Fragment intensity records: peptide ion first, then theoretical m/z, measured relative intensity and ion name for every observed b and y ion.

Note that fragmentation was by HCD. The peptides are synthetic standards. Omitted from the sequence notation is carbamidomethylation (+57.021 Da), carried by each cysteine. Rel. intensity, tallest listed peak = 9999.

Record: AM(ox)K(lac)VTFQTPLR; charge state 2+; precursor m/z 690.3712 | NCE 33
- [1161.663:5605] "y9+"
- [961.547:5839] "y8+"
- [862.478:9999] "y7+"
- [761.430:2602] "y6+"
- [614.362:1047] "y5+"
- [518.264:495] "b4+"
- [486.303:1288] "y4+"
- [419.196:4077] "b3+"
- [385.256:1705] "y3+"
- [288.203:207] "y2+"
- [219.080:1389] "b2+"
- [175.119:1838] "y1+"

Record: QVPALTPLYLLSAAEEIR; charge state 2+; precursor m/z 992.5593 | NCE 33
- [1756.984:2080] "y16+"
- [1475.810:2964] "y13+"
- [1374.763:9599] "y12+"
- [1277.710:2102] "y11+"
- [1164.626:1992] "y10+"
- [888.479:3193] "y8+"
- [325.187:2197] "b3+"
- [288.203:2756] "y2+"
- [228.134:9999] "b2+"
- [175.119:6601] "y1+"

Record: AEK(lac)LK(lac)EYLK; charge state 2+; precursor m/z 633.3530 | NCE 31
- [1194.662:206] "y8+"
- [1119.593:162] "b8+"
- [1065.619:6259] "y7+"
- [1006.509:167] "b7+"
- [865.503:9345] "y6+"
- [843.446:413] "b6+"
- [752.419:9999] "y5+"
- [714.403:388] "b5+"
- [597.834:32] "y8++"
- [552.303:3420] "y4+"
- [533.313:4284] "y7++"
- [514.287:424] "b4+"
- [503.758:128] "b7++"
- [433.255:640] "y6++"
- [423.260:3327] "y3+"
- [401.203:7245] "b3+"
- [260.197:2505] "y2+"
- [201.087:3896] "b2+"
- [147.113:6489] "y1+"

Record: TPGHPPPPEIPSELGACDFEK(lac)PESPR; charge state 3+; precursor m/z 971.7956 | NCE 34
- [1176.553:2253] "y9+"
- [1061.526:2488] "y8+"
- [1023.526:5483] "b10+"
- [914.458:2217] "y7+"
- [910.442:2295] "b9+"
- [785.415:3945] "y6+"
- [585.299:9999] "y5+"
- [359.204:2383] "y3+"
- [272.172:2358] "y2+"
- [199.108:1067] "b2+"
- [175.119:4052] "y1+"

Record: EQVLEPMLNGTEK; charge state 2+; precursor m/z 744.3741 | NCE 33
- [1230.640:1499] "y11+"
- [1131.571:2544] "y10+"
- [1018.487:2479] "y9+"
- [889.445:9999] "y8+"
- [792.392:550] "y7+"
- [661.352:1328] "y6+"
- [599.304:108] "b5+"
- [548.267:1525] "y5+"
- [470.261:277] "b4+"
- [445.226:481] "y8++"
- [434.225:842] "y4+"
- [377.203:207] "y3+"
- [357.177:1797] "b3+"
- [276.155:166] "y2+"
- [258.108:4069] "b2+"
- [147.113:376] "y1+"

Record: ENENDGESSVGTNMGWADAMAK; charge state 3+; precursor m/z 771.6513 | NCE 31
- [1252.545:2448] "y12+"
- [1195.523:1388] "y11+"
- [1094.476:1388] "y10+"
- [1061.402:179] "b10+"
- [980.433:688] "y9+"
- [962.333:366] "b9+"
- [875.301:116] "b8+"
- [849.392:9999] "y8+"
- [792.371:2780] "y7+"
- [788.269:309] "b7+"
- [719.826:505] "y14++"
- [676.310:384] "y13++"
- [626.776:129] "y12++"
- [606.292:4440] "y6+"
- [602.205:399] "b5+"
- [535.254:516] "y5+"
- [487.178:376] "b4+"
- [420.228:2483] "y4+"
- [349.190:1407] "y3+"
- [268.131:413] "y5++"
- [218.150:3730] "y2+"
- [147.113:5063] "y1+"

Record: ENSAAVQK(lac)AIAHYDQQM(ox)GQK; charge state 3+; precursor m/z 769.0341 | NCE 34
- [1405.653:3081] "y12+"
- [1334.616:4689] "y11+"
- [1221.532:9696] "y10+"
- [1150.495:6865] "y9+"
- [1013.436:6362] "y8+"
- [987.989:3066] "y17++"
- [952.470:6904] "y16++"
- [916.952:9999] "y15++"
- [867.417:5034] "y14++"
- [850.372:3779] "y7+"
- [803.388:7773] "y13++"
- [735.345:2697] "y6+"
- [703.330:3918] "y12++"
- [479.228:2863] "y4+"
- [473.199:2192] "b5+"
- [332.193:2849] "y3+"
- [331.125:4919] "b3+"
- [244.093:6928] "b2+"
- [147.113:7685] "y1+"

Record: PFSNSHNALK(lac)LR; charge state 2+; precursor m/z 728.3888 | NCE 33
- [1358.718:2754] "y11+"
- [1211.649:8798] "y10+"
- [1168.575:910] "b10+"
- [1124.617:3569] "y9+"
- [1010.574:6103] "y8+"
- [968.458:1069] "b9+"
- [923.542:7206] "y7+"
- [855.374:1130] "b8+"
- [786.483:9999] "y6+"
- [784.337:1413] "b7+"
- [679.862:5146] "y11++"
- [672.440:5517] "y5+"
- [670.294:998] "b6+"
- [606.328:7944] "y10++"
- [601.403:2883] "y4+"
- [562.812:1877] "y9++"
- [505.791:1402] "y8++"
- [488.319:2829] "y3+"
- [462.275:2583] "y7++"
- [446.203:1135] "b4+"
- [428.191:1291] "b8++"
- [332.160:1664] "b3+"
- [288.203:2114] "y2+"
- [245.128:3964] "b2+"
- [175.119:4431] "y1+"

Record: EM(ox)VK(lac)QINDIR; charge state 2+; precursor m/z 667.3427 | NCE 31
- [1057.600:3823] "y8+"
- [958.532:6684] "y7+"
- [931.455:689] "b7+"
- [817.412:608] "b6+"
- [758.416:8617] "y6+"
- [704.328:49] "b5+"
- [630.357:4968] "y5+"
- [602.821:528] "y9++"
- [576.270:1565] "b4+"
- [529.304:1105] "y8++"
- [517.273:4426] "y4+"
- [479.769:842] "y7++"
- [466.231:325] "b7++"
- [403.230:1317] "y3+"
- [376.154:1093] "b3+"
- [288.203:9999] "y2+"
- [277.085:3369] "b2+"
- [175.119:7240] "y1+"

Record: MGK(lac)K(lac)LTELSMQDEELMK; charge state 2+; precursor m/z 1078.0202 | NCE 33
- [1566.739:2412] "y13+"
- [1453.655:3542] "y12+"
- [1352.607:1516] "y11+"
- [1223.565:1391] "y10+"
- [1110.481:3579] "y9+"
- [892.408:1361] "y7+"
- [764.349:1225] "y6+"
- [649.323:1498] "y5+"
- [589.301:1323] "b4+"
- [391.237:1349] "y3+"
- [389.185:9999] "b3+"
- [278.153:988] "y2+"
- [147.113:3210] "y1+"

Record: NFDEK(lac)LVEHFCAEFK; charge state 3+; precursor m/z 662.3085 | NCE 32
- [935.938:2876] "y14++"
- [919.906:534] "b14++"
- [506.188:923] "b4+"
- [494.261:1737] "y4+"
- [423.224:1277] "y3+"
- [410.198:570] "b6++"
- [377.146:806] "b3+"
- [294.181:9999] "y2+"
- [262.119:3686] "b2+"
- [147.113:9164] "y1+"

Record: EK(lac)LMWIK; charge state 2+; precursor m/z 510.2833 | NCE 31
- [890.517:601] "y6+"
- [873.454:99] "b6+"
- [760.370:243] "b5+"
- [690.401:9999] "y5+"
- [577.317:8813] "y4+"
- [574.291:859] "b4+"
- [446.276:7450] "y3+"
- [445.762:629] "y6++"
- [443.250:1429] "b3+"
- [380.689:43] "b5++"
- [330.166:2307] "b2+"
- [260.197:6513] "y2+"
- [147.113:9442] "y1+"